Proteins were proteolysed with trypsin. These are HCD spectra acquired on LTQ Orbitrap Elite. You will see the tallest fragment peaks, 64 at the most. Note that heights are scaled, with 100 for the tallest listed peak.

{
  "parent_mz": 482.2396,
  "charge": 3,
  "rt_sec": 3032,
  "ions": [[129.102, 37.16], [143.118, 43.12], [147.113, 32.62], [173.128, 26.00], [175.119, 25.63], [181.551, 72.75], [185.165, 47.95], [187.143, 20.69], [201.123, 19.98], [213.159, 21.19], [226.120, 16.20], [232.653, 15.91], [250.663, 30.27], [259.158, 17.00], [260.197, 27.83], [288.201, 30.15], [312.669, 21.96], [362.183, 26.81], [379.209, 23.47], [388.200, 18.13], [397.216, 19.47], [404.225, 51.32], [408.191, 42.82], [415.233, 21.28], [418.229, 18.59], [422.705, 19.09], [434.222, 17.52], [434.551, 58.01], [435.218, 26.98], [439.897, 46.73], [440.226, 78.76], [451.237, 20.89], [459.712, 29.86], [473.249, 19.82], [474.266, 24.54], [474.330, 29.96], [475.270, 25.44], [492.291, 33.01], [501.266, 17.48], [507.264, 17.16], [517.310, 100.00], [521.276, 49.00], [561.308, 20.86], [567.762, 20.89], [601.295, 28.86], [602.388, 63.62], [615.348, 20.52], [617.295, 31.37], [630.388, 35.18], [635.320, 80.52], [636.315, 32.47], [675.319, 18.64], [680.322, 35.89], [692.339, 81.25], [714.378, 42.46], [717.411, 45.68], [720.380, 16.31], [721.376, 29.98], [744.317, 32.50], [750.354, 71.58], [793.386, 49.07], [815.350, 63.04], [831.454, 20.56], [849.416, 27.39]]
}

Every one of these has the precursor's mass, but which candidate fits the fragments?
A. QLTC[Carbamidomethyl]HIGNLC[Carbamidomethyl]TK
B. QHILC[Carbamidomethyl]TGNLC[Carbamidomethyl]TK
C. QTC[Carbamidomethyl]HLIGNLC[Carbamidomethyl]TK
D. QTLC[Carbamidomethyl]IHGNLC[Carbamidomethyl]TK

Answer: B

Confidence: 99%
Ions assigned: 147.113 (y1), 408.191 (y3), 521.276 (y4), 635.320 (y5), 692.339 (y6), 793.386 (y7), 379.209 (b3), 492.291 (b4), 129.102 (y1-H2O), 675.319 (y6-NH3), 362.183 (b3-NH3), 475.270 (b4-NH3)